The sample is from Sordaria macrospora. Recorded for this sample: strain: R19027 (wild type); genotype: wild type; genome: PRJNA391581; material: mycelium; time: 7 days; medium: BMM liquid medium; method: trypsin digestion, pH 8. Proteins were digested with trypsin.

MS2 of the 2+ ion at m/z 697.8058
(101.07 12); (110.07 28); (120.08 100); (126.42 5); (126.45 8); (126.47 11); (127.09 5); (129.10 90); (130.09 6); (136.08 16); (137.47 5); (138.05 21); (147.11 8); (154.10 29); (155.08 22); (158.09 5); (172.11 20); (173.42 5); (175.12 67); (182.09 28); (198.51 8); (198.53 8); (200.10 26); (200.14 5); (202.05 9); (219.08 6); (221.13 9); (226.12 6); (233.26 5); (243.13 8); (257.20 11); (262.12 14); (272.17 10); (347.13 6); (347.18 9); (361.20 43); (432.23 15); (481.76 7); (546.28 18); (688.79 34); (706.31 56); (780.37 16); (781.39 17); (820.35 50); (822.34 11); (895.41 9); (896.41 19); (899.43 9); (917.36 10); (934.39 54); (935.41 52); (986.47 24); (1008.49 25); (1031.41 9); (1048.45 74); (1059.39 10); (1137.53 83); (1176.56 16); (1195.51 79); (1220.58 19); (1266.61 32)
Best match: QAFNNNC[Carbamidomethyl]NAWR (secure)
Modifications: carbamidomethylation on C7
Formula: C58H83N21O18S
Precursor error: +1.8 ppm
Intensity explained: 51%
From protein: laccase (SMACR_06098, A0A8S8ZT16)
Protein positions: 579-589
Matched peaks: a(1) 101.07; imm. F 120.08; y(1)-NH3 158.09; a(2) 172.11; y(1) 175.12; b(2)-H2O 182.09; b(2) 200.10; int FN 262.12; b(3) 347.18; y(2) 361.20; y(3) 432.23; y(4) 546.28; parent-H2O(2+) 688.79; y(5) 706.31; y(6) 820.35; y(7)-NH3 917.36; y(7) 934.39; y(8)-NH3 1031.41; y(8) 1048.45; y(9) 1195.51